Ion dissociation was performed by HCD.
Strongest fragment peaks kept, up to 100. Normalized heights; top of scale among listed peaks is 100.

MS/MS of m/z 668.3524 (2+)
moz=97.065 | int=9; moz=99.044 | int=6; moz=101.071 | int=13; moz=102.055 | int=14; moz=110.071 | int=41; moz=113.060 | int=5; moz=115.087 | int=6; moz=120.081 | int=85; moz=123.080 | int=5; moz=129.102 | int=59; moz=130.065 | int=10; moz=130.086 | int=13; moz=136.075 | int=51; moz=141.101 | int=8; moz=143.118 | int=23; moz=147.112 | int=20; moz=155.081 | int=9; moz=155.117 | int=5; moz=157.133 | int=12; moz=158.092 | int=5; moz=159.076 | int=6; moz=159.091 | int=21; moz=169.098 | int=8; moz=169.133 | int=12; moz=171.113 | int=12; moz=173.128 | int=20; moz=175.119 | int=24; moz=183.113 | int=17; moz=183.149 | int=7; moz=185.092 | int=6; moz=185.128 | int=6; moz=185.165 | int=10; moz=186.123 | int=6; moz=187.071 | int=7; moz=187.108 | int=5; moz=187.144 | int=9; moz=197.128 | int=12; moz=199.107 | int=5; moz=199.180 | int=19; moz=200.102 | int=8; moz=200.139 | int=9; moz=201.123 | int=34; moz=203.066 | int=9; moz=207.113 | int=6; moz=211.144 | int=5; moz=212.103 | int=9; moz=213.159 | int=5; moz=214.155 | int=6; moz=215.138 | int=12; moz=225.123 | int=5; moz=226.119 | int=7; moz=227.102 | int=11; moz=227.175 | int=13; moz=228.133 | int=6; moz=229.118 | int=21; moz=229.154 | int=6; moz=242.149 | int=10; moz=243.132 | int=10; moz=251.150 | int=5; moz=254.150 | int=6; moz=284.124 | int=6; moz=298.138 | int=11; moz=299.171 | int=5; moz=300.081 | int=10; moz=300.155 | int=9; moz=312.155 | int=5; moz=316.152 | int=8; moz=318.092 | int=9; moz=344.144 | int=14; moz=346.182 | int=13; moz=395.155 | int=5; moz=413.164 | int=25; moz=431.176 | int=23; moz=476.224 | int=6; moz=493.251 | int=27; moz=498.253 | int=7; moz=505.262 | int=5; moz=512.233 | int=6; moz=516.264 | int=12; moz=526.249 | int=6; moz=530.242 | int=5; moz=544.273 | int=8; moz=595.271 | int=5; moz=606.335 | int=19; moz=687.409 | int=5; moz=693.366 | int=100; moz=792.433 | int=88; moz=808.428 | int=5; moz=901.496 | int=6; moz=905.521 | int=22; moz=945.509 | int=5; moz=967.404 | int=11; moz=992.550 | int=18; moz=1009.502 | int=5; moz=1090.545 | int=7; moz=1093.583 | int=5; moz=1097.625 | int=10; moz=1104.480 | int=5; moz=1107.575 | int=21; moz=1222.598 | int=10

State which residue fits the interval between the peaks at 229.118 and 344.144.
A gap of 115.026 fits aspartate (D), residue mass 115.027.

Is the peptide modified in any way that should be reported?
No modifications to list.

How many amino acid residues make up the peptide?
It contains 12 residues.

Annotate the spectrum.
y1 +R = 175.119, y3 +GN = 346.182, y4 +F = 493.251, y5 +I = 606.335, y6 +S = 693.366, y7 +V = 792.433, y8 +L = 905.521, y9 +S = 992.550, y10 +D = 1107.575, y11 +D = 1222.598, b2 +LD = 229.118, b3 +D = 344.144, b4 +S = 431.176, y1-NH3 = 158.092, y4-NH3 = 476.224, y10-NH3 = 1090.545, b4-H2O = 413.164, b5-H2O = 526.249, a2 = 201.123, a3 = 316.152, int VS-H2O = 169.098, int LV-CO = 185.165, int VS = 187.108, int DS = 203.066, int LV = 213.159, int DDS-H2O = 300.081, int DDS = 318.092, immonium F = 120.081

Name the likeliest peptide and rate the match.
1. LDDSLVSIFGNR (confidence 99%)

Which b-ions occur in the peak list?
b2, b3 and b4.

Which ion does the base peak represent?
The peak at m/z 693.366 is assigned to y6, which represents the last 6 residues (SIFGNR), charge 1+.